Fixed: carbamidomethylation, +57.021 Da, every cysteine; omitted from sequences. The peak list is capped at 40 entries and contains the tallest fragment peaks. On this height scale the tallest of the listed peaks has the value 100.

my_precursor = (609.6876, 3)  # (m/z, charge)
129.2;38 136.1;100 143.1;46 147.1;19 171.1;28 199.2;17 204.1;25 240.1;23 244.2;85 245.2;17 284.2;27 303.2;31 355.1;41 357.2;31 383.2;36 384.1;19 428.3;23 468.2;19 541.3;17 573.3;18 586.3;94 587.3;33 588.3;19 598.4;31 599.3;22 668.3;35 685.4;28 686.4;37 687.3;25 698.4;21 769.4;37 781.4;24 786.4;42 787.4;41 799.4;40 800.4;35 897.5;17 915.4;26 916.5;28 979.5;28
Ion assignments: y_1 (147.1) | b_2-H2O (240.1) | y_2 (244.2) | y_3 (357.2) | y_4 (428.3) | b_4-H2O (468.2) | y_5 (541.3) | b_5 (573.3) | y_6 (598.4) | b_6-H2O or y_7-NH3 (668.3) | y_7 (685.4) | b_6 (686.4) | b_7-H2O (781.4) | y_8 (786.4) | b_7 (799.4) | y_9-H2O (897.5) | y_9 (915.4)
Rank 1: EKIDSILIETSGLALPK
Confidence: 0.99
Modified residues: none | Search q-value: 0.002 | Taxon: Trichodesmium erythraeum | Observed mass: 1826.041 Da

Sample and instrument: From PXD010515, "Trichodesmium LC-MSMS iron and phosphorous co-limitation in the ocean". Sample from Trichodesmium erythraeum IMS101. Recorded for this sample: strain: IMS101. The enzyme used for digestion was trypsin. Note that the instrument was Orbitrap Fusion. Fragment tolerance: 0.5 m/z.